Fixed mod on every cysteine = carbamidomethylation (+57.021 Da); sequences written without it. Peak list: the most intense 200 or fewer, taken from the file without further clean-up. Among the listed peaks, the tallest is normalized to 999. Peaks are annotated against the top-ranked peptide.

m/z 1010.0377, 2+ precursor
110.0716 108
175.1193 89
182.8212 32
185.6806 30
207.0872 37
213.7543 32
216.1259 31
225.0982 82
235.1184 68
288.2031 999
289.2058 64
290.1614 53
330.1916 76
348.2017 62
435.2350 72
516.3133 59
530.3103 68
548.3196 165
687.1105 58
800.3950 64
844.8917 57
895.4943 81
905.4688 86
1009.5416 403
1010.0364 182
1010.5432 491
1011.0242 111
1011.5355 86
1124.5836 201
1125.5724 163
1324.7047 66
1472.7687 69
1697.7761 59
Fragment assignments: 288.2031 = y2; 1124.5836 = b10; 1010.0364 = prec(2+); 548.3196 = b5; 110.0716 = H immonium; 175.1193 = y1; 225.0982 = int HS; 895.4943 = b8; 330.1916 = b3-H2O; 435.2350 = b4; 235.1184 = int PH; 530.3103 = b5-H2O; 289.2058 = y2+i; 348.2017 = b3; 516.3133 = y4; 207.0872 = int HS-H2O
Best candidate: IPHSIFSLNN[Deamidated]LHELDLR [85%]; IPHSIFSLN[Deamidated]NLHELDLR [15%]
Modified residues: deamidation on N10 | Chemical formula: C91H143N25O27 | Precursor mass error: +1.1 ppm | Explained intensity: 56% | Bond coverage: 8 of 16 | Source protein: Volume-regulated anion channel subunit LRRC8B (LRRC8B, Q6P9F7) | Measured neutral mass: 2018.061 Da

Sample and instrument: Species sampled: Homo sapiens. Digest: trypsin. Spectra were acquired by HCD fragmentation.